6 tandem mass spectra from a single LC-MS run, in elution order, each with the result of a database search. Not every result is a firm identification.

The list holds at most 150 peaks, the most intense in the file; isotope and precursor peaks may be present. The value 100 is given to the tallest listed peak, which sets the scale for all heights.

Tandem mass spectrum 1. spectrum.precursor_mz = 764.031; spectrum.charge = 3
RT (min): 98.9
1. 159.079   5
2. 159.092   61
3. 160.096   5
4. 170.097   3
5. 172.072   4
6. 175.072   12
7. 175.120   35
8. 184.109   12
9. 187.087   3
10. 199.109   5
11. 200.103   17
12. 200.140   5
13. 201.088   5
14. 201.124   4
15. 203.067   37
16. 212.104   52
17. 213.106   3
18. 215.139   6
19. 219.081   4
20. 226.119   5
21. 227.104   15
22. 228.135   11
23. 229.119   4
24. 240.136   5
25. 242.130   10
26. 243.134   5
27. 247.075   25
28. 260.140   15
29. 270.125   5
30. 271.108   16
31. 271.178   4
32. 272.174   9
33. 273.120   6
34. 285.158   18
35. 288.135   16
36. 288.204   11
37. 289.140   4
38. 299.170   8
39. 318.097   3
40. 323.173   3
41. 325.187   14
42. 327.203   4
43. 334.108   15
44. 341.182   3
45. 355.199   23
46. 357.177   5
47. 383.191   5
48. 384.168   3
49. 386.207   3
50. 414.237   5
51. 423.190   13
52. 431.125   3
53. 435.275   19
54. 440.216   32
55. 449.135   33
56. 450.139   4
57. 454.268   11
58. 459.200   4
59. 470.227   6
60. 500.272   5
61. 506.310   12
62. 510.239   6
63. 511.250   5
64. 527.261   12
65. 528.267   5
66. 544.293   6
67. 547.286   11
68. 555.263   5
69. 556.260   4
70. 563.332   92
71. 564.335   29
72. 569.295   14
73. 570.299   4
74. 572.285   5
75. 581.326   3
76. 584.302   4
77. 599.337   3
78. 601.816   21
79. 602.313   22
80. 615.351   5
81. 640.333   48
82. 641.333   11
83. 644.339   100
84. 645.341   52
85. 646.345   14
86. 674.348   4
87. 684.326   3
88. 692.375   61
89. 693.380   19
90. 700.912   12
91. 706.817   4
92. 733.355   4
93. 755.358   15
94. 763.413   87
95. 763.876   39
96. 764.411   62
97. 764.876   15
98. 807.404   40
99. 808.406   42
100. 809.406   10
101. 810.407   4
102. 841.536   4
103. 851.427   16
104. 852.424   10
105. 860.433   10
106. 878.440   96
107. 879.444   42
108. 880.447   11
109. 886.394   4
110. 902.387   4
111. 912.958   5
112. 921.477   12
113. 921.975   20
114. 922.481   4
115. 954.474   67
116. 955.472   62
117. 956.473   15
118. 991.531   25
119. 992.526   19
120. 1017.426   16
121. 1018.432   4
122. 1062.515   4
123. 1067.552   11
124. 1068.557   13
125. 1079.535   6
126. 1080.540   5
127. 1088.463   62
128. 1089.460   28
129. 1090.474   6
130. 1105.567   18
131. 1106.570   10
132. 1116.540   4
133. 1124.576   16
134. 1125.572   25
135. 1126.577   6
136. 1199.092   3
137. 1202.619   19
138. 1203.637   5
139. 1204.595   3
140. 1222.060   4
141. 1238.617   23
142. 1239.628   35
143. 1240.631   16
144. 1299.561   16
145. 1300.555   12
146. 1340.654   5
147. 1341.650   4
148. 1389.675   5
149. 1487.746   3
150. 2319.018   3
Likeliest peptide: SDMDPEKVDAPNLDAEGAFIR, strong or SDMDPEKVDAPNLADEGAFIR, very weak
Two adjacent residues could be the other way round.
Fragment matches, taking the likeliest candidate:
ion	m/z
y1	175.120
y2	288.204
y3	435.275
y4	506.310
y5	563.332
y6	692.375
y8	878.440
y9	991.531
y10	1105.567
y11	1202.619
y11++	601.816
y14	1487.746
y17++	921.477
b2	203.067
b3	334.108
b4	449.135
b8	902.387
b9	1017.426
b10	1088.463
b12	1299.561
y2-NH3	271.178
y8-H2O	860.433
y17-NH3++	912.958
b4-H2O	431.125
a2	175.072
internal PNL	325.187
internal PEK	355.199
internal VDAP	383.191
internal KVDA	414.237
internal PNLD	440.216
internal PEKV	454.268
internal DPEK	470.227
internal PNLDA	511.250
internal PEKVD	569.295
internal PEKVDA	640.333
b4 M+1	450.139
y5 M+1	564.335
internal PEKVD M+1	570.299
y11++ M+1	602.313
internal PEKVDA M+1	641.333
y6 M+1	693.380
y8 M+1	879.444
y8 M+2	880.447
y17++ M+1	921.975
y17++ M+2	922.481
y9 M+1	992.526
b9 M+1	1018.432
b10 M+1	1089.460
y10 M+1	1106.570
b12 M+1	1300.555

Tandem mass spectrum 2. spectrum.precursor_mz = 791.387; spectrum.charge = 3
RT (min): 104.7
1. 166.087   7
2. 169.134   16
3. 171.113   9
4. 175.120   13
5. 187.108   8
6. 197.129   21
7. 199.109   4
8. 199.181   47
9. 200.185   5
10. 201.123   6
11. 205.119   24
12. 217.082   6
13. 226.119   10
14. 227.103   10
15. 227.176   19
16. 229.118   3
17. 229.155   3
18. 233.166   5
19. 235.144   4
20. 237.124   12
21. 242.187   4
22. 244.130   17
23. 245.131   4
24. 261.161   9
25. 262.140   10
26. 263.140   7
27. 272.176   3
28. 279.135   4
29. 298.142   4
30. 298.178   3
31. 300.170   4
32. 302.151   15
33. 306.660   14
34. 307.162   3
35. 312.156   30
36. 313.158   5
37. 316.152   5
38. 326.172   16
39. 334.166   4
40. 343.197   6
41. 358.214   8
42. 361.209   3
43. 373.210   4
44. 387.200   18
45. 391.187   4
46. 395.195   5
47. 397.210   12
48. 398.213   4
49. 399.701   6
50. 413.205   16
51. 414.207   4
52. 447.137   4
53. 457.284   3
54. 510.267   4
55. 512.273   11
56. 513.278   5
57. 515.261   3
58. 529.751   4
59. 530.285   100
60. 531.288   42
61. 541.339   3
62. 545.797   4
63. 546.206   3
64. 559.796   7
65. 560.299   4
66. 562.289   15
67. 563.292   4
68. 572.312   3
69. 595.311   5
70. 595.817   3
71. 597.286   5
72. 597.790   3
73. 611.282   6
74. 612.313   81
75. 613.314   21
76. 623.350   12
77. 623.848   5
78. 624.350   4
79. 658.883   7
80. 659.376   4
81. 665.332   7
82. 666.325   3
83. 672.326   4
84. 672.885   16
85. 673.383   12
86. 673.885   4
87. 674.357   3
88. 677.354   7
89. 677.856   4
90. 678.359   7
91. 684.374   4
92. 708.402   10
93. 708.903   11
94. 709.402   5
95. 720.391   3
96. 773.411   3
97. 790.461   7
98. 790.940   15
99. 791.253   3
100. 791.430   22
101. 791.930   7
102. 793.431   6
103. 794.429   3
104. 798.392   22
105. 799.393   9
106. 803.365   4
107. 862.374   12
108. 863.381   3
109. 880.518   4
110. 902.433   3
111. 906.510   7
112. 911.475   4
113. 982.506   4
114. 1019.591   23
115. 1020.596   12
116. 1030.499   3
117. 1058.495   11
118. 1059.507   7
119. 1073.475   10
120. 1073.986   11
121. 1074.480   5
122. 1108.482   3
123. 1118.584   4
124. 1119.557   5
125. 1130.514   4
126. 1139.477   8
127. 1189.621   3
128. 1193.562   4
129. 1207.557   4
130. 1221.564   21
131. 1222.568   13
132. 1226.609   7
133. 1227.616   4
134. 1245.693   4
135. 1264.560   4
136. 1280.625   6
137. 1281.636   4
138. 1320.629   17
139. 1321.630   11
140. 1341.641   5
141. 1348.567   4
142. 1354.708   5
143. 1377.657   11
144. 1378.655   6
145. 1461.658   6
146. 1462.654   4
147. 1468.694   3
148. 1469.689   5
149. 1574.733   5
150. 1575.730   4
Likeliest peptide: IIDDSEVMKEDDALWPQPDR, strong
Fragment matches:
ion	m/z
y1	175.120
y3	387.200
y4	515.261
y5	612.313
y5++	306.660
y6	798.392
y6++	399.701
y7	911.475
y8	982.506
y18++	1073.475
b2	227.176
b13	1461.658
b14	1574.733
y6-NH3++	391.187
a2	199.181
internal SEV-H2O	298.142
internal SEV	316.152
internal DDSE	447.137
a2 M+1	200.185
y5++ M+1	307.162
y5 M+1	613.314
y6 M+1	799.393
y18++ M+1	1073.986
y18++ M+2	1074.480
b13 M+1	1462.654
b14 M+1	1575.730

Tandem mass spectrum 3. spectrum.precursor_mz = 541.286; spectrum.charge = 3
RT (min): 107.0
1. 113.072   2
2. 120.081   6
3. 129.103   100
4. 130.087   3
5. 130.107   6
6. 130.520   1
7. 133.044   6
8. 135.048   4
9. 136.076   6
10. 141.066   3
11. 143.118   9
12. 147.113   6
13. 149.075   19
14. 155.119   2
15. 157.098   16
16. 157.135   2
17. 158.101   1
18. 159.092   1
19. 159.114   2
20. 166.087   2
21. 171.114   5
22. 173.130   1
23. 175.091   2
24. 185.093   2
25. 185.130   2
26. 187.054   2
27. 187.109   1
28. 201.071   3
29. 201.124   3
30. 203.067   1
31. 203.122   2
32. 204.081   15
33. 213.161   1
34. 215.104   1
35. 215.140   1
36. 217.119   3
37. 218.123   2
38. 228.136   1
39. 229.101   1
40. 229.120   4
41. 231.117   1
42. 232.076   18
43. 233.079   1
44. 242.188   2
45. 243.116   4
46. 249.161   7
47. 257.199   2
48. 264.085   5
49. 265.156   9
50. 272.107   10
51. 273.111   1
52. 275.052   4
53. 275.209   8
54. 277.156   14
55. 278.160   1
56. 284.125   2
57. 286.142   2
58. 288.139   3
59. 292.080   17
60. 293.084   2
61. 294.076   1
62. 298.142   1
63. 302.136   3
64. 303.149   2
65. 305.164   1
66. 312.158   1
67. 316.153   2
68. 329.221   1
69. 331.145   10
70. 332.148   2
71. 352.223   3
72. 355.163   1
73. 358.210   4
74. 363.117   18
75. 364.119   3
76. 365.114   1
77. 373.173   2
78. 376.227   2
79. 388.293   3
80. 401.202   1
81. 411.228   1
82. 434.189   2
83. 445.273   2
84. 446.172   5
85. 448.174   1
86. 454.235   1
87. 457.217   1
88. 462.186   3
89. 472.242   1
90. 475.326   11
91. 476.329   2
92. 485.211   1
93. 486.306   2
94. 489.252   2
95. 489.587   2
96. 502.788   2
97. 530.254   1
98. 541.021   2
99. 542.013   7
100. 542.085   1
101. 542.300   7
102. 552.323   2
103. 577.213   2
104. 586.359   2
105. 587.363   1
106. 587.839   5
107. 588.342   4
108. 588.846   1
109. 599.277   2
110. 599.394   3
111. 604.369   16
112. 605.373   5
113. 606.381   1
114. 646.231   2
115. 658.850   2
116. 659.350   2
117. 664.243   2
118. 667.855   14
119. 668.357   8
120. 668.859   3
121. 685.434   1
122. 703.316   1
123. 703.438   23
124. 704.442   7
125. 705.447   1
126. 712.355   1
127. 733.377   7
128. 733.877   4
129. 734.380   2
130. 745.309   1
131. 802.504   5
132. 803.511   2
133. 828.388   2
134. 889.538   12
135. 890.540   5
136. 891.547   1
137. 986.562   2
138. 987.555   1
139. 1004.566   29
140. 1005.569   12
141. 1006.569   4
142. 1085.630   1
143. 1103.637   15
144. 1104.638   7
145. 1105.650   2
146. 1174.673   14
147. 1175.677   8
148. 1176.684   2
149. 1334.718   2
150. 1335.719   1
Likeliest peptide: GVMC[Carbamidomethyl]AVDSVVESLKK, very strong
Fragment matches:
ion	m/z
y1	147.113
y2	275.209
y3	388.293
y4	475.326
y5	604.369
y6	703.438
y6++	352.223
y7	802.504
y8	889.538
y8++	445.273
y9	1004.566
y9++	502.788
y10	1103.637
y10++	552.323
y11	1174.673
y11++	587.839
y12++	667.855
y13++	733.377
y13+++	489.252
b2	157.098
b3	288.139
b4	448.174
y1-NH3	130.087
y2-H2O	257.199
y5-H2O	586.359
y6-H2O	685.434
y9-H2O	986.562
y10-H2O	1085.630
y12-H2O++	658.850
a2	129.103
internal AV-CO	143.118
internal SV-CO	159.114
internal AV	171.114
internal SL-CO	173.130
internal SV	187.109
internal SL	201.124
internal DS	203.067
internal VM-CO	203.122
internal C[Carbamidomethyl]A-CO	204.081
internal VD	215.104
internal VE	229.120
internal VM	231.117
internal C[Carbamidomethyl]A	232.076
internal LK	242.188
internal MC[Carbamidomethyl]-CO	264.085
internal VDS-H2O	284.125
internal AVD	286.142
internal MC[Carbamidomethyl]	292.080
internal VES-H2O	298.142
internal VDS	302.136
internal VES	316.153
internal SLK	329.221
internal C[Carbamidomethyl]AV	331.145
internal MC[Carbamidomethyl]A	363.117
internal AVDS	373.173
internal VDSV	401.202
internal C[Carbamidomethyl]AVD	446.172
internal VMC[Carbamidomethyl]A	462.186
immonium C(cam)	133.044
a2 M+1	130.107
b2 M+1	158.101
internal C[Carbamidomethyl]A M+1	233.079
internal MC[Carbamidomethyl] M+1	293.084
internal C[Carbamidomethyl]AV M+1	332.148
internal MC[Carbamidomethyl]A M+1	364.119
y4 M+1	476.329
y13+++ M+1	489.587
y5-H2O M+1	587.363
y11++ M+1	588.342
y11++ M+2	588.846
y5 M+1	605.373
y5 M+2	606.381
y12-H2O++ M+1	659.350
y12++ M+1	668.357
y12++ M+2	668.859
y6 M+1	704.442
y6 M+2	705.447
y13++ M+1	733.877
y13++ M+2	734.380
y7 M+1	803.511
y8 M+1	890.540
y8 M+2	891.547
y9 M+1	1005.569
y9 M+2	1006.569
y10 M+1	1104.638
y10 M+2	1105.650
y11 M+1	1175.677
y11 M+2	1176.684

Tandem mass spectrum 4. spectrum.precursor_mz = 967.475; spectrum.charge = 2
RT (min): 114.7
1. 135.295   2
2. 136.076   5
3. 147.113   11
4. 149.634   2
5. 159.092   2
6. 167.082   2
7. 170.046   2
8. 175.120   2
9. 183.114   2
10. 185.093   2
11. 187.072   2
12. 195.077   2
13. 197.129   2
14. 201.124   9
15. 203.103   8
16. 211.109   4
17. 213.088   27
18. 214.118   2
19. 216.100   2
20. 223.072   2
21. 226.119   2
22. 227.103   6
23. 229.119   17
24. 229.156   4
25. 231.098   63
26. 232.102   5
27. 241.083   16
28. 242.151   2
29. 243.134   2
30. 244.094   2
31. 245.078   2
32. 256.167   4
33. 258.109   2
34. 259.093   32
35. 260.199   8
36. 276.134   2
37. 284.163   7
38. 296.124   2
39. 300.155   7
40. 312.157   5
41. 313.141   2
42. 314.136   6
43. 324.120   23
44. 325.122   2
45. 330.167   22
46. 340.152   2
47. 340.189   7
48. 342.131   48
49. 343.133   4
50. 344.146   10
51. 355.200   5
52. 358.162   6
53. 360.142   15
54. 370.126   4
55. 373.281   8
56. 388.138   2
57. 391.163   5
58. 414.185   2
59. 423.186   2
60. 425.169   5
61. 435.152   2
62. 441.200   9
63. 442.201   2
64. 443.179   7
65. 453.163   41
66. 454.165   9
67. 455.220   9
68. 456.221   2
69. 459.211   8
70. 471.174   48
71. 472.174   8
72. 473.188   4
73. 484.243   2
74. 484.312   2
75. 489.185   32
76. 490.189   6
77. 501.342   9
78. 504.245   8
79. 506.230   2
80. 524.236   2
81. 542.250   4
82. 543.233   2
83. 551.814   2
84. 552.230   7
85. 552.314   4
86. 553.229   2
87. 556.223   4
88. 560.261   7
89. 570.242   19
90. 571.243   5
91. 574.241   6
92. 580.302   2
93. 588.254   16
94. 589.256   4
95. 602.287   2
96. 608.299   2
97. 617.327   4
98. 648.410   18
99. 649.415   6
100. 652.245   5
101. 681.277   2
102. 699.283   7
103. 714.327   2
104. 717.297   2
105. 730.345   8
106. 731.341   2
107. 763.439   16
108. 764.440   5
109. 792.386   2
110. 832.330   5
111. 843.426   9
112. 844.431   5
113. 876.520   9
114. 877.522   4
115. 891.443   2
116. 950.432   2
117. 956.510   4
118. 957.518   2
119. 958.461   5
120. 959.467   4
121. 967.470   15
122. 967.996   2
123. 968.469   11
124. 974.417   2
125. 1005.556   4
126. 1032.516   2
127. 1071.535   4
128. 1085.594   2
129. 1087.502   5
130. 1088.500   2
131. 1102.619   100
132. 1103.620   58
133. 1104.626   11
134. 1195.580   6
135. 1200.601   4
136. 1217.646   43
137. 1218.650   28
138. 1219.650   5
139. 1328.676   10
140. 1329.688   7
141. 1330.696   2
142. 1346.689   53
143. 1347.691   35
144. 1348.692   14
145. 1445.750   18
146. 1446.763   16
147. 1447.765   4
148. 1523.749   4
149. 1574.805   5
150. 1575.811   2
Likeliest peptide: EETEVEDPEIDFQLIK, very strong
Fragment matches:
ion	m/z
y1	147.113
y2	260.199
y3	373.281
y4	501.342
y5	648.410
y6	763.439
y7	876.520
y9	1102.619
y9++	551.814
y10	1217.646
y11	1346.689
y12	1445.750
y13	1574.805
b2	259.093
b3	360.142
b4	489.185
b5	588.254
b6	717.297
b7	832.330
y4-NH3	484.312
y9-NH3	1085.594
y11-H2O	1328.676
b2-H2O	241.083
b3-H2O	342.131
b4-H2O	471.174
b5-H2O	570.242
b6-H2O	699.283
a2	231.098
a5	560.261
p-H2O++	958.461
p++	967.470
internal DP-CO	185.093
internal EV-CO	201.124
internal EV-H2O	211.109
internal DP	213.088
internal PE	227.103
internal EV	229.119
internal QL	242.151
internal EI	243.134
internal ED	245.078
internal FQ	276.134
internal TEV-H2O	312.157
internal TEV	330.167
internal EVE-H2O	340.152
internal PEI	340.189
internal VED	344.146
internal EVE	358.162
internal DFQ	391.163
internal VEDP	441.200
internal ETEV	459.211
internal EVED	473.188
internal IDFQ	504.245
internal PEIDF	602.287
internal PEIDFQ	730.345
a2 M+1	232.102
b3-H2O M+1	343.133
internal VEDP M+1	442.201
b4-H2O M+1	472.174
b4 M+1	490.189
b5-H2O M+1	571.243
b5 M+1	589.256
y5 M+1	649.415
y6 M+1	764.440
y7 M+1	877.522
y9 M+1	1103.620
y9 M+2	1104.626
y10 M+1	1218.650
y10 M+2	1219.650
y11-H2O M+1	1329.688
y11-H2O M+2	1330.696
y11 M+1	1347.691
y11 M+2	1348.692
y12 M+1	1446.763
y12 M+2	1447.765
y13 M+1	1575.811

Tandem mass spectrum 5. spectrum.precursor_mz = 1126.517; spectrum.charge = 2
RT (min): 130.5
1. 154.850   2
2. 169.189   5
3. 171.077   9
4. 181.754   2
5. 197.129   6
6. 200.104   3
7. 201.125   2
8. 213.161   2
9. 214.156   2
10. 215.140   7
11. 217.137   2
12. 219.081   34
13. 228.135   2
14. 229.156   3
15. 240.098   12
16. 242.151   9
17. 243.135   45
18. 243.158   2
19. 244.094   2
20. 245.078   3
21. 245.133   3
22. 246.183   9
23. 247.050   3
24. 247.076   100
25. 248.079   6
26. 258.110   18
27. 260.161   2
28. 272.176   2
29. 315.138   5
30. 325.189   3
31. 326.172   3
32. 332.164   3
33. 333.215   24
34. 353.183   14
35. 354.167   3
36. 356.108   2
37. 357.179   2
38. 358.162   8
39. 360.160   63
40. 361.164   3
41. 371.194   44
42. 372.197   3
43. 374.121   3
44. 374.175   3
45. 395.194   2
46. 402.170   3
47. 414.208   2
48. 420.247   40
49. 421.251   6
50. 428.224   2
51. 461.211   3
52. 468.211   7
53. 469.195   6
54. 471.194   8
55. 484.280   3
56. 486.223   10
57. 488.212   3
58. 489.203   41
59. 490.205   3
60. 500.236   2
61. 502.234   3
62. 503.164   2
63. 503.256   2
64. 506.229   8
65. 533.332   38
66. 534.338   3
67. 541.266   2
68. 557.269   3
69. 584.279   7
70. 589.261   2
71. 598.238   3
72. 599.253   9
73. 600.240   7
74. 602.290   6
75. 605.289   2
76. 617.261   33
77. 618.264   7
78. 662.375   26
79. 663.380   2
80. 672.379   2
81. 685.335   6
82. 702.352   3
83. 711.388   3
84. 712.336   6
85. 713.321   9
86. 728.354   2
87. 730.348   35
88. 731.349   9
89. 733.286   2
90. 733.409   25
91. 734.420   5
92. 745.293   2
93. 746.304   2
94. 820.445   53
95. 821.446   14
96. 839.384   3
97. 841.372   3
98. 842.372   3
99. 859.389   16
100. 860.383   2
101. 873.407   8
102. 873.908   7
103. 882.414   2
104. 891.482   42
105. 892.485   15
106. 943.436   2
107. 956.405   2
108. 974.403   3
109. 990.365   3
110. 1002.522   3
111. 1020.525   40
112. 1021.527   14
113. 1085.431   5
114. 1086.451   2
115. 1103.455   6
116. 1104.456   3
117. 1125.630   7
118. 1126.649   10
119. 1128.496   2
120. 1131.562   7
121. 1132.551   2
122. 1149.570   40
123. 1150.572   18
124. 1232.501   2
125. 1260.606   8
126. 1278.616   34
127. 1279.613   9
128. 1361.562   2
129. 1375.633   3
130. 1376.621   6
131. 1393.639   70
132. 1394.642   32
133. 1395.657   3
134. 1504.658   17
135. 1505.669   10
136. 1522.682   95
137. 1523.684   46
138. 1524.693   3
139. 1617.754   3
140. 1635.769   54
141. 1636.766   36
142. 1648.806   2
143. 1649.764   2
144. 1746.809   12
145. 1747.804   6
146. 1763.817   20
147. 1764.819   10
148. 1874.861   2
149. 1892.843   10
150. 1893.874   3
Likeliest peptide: DMLEQLEDEEEASAELSSVK, very strong
Fragment matches:
ion	m/z
y2	246.183
y3	333.215
y4	420.247
y5	533.332
y6	662.375
y7	733.409
y8	820.445
y9	891.482
y10	1020.525
y11	1149.570
y12	1278.616
y13	1393.639
y14	1522.682
y15	1635.769
y16	1763.817
y16++	882.414
b2	247.076
b3	360.160
b4	489.203
b5	617.261
b6	730.348
b7	859.389
b9	1103.455
b10	1232.501
y2-NH3	229.156
y10-H2O	1002.522
y11-H2O	1131.562
y11-NH3	1132.551
y12-H2O	1260.606
y13-H2O	1375.633
y13-NH3	1376.621
y15-H2O	1617.754
y16-NH3	1746.809
y16-H2O++	873.407
y17-H2O	1874.861
b4-H2O	471.194
b5-H2O	599.253
b5-NH3	600.240
b6-H2O	712.336
b6-NH3	713.321
b7-H2O	841.372
b8-H2O	956.405
a2	219.081
a3	332.164
a4	461.211
a6	702.352
internal LS	201.125
internal QL-CO	214.156
internal LE-CO	215.140
internal ML-CO	217.137
internal EQ-H2O	240.098
internal QL	242.151
internal LE	243.135
internal ED	245.078
internal ML	245.133
internal EQ	258.110
internal LEQ-H2O	353.183
internal EDE-H2O	356.108
internal LED	358.162
internal LEQ	371.194
internal EDE	374.121
internal MLE	374.175
internal LEQL	484.280
internal QLED	486.223
internal EQLE	500.236
internal MLEQ	502.234
internal EDEE	503.164
b2 M+1	248.079
b3 M+1	361.164
internal LEQ M+1	372.197
y4 M+1	421.251
b4 M+1	490.205
y5 M+1	534.338
b5 M+1	618.264
y6 M+1	663.380
b6 M+1	731.349
y8 M+1	821.446
y16-H2O++ M+1	873.908
y9 M+1	892.485
y10 M+1	1021.527
b9 M+1	1104.456
y11 M+1	1150.572
y12 M+1	1279.613
y13 M+1	1394.642
y13 M+2	1395.657
y14 M+1	1523.684
y14 M+2	1524.693
y15 M+1	1636.766
y16-NH3 M+1	1747.804
y16 M+1	1764.819

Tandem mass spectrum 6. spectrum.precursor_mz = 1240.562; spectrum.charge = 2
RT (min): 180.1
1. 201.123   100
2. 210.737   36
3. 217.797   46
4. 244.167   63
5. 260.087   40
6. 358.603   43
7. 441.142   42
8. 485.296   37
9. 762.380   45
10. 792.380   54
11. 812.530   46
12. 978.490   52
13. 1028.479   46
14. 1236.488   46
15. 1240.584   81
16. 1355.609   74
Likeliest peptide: DGSLTFEDFLDMMSVFSENAPK, weak
Fragment matches:
ion	m/z
y2	244.167
y7	792.380
y9	978.490
y12	1355.609
b3	260.087

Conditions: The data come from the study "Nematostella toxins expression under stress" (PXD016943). Source species: Nematostella vectensis. Three female polyps per tube frozen in liquid nitrogen, lysed in 8 M urea/400 mM ammonium bicarbonate, centrifuged, BCA assay; 10 µg protein analysed by LC-MS/MS on Q Exactive Plus, label-free quantification, technical triplicates. Experimental condition: material: whole polyps (3 females pooled); strain: North Carolina population; treatment: control (20 °C, normal conditions). Enzyme: trypsin. Ions fragmented via HCD.